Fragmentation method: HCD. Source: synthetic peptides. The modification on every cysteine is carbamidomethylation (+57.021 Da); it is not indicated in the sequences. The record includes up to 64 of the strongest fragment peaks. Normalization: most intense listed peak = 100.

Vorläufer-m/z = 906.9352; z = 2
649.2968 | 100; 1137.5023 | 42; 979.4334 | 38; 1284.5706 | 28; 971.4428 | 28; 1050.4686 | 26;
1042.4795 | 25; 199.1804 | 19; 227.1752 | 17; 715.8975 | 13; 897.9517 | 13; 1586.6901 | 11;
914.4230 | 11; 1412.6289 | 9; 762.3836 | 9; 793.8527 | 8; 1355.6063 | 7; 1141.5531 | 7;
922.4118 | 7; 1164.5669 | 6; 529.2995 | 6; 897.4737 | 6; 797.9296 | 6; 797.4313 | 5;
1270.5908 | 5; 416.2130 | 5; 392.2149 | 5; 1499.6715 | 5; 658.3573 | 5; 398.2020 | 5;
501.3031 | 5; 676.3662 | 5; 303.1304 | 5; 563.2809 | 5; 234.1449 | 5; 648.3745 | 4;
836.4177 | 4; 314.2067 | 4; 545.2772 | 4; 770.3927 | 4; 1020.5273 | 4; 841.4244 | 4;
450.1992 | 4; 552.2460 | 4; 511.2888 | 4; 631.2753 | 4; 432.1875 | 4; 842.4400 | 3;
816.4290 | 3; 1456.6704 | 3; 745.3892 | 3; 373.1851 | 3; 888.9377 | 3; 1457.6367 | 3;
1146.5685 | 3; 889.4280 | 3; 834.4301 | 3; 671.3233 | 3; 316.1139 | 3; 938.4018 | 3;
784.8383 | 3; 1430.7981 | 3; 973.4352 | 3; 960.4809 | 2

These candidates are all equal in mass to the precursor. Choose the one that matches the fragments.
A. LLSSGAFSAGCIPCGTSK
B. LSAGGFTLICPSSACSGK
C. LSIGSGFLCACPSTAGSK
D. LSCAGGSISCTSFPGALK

LLSSGAFSAGCIPCGTSK, listed as A.

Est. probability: 0.99
Ions assigned: 199.1804: a(2); 227.1752: b(2); 234.1449: y(2); 303.1304: SSGA internal; 314.2067: b(3); 392.2149: y(4); 501.3031: a(6); 511.2888: b(6)-H2O; 529.2995: b(6); 552.2460: y(5); 648.3745: a(7); 649.2968: y(6); 658.3573: b(7)-H2O; 676.3662: b(7); 745.3892: b(8)-H2O; 762.3836: y(7); 784.8383: y(16)-H2O++; 793.8527: y(16)++; 816.4290: b(9)-H2O; 834.4301: b(9); 922.4118: y(8); 979.4334: y(9); 1050.4686: y(10); 1137.5023: y(11); 1146.5685: b(12)-H2O; 1164.5669: b(12); 1284.5706: y(12); 1355.6063: y(13); 1412.6289: y(14); 1499.6715: y(15); 1586.6901: y(16)